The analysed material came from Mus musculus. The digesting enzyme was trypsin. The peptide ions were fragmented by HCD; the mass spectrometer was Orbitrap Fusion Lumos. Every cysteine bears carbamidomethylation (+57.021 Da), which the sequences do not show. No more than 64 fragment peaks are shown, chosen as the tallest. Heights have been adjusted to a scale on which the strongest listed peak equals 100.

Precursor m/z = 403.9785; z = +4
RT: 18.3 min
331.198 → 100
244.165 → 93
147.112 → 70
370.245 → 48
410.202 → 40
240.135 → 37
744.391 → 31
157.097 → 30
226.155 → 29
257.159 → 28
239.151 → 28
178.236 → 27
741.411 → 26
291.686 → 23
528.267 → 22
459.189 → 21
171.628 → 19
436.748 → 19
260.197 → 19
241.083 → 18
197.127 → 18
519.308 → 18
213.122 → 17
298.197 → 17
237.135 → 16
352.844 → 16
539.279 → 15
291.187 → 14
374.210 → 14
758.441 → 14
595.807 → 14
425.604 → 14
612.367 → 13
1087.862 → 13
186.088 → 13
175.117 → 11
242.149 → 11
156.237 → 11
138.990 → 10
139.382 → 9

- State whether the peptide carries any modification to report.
  Negative.

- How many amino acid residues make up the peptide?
  Number of residues: 14.

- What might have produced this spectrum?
  KQIEELKGQEVSPK (prob. 0.99)

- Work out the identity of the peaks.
  147.112 (y1), 157.097 (y3-H2O++), 186.088 (internal GQ), 226.155 (y2-H2O), 239.151 (b2-H2O), 240.135 (b2-NH3), 242.149 (internal QI), 244.165 (y2), 257.159 (b2), 331.198 (y3), 370.245 (b3), 436.748 (y8++), 741.411 (b6), 744.391 (y7)

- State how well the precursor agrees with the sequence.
  m/z (calc) = 403.9781; error = +1.1 ppm.

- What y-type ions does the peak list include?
  y1, y2, y3, y7 and y8.

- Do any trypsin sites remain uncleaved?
  Total missed: 2 (after K1 and K7).